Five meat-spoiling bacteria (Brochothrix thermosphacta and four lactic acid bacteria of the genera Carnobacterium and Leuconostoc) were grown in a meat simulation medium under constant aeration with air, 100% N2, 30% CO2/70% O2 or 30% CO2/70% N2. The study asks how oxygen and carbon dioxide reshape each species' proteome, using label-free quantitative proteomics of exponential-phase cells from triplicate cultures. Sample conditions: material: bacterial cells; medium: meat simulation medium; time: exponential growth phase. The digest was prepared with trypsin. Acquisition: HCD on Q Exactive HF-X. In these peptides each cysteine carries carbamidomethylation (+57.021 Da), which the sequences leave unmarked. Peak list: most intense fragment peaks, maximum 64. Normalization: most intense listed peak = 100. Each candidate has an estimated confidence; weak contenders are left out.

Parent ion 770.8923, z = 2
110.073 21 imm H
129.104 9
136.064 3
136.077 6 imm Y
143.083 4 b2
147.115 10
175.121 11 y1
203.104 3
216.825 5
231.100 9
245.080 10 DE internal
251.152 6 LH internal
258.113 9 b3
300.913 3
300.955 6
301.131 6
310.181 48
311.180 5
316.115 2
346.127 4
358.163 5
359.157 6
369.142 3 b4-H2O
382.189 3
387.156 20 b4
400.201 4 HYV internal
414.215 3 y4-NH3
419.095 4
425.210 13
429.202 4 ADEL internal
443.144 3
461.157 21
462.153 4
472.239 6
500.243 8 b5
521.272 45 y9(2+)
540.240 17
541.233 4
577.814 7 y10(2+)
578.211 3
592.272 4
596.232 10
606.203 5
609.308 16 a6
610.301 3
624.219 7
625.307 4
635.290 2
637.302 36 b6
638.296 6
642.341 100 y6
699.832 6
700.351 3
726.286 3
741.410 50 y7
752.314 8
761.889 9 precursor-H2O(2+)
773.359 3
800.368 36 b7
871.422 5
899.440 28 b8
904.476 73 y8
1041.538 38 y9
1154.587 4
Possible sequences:
1) AADELHYVPNNAAR (confidence 0.99)
Modifications: none
Bonds covered: 8 of 13
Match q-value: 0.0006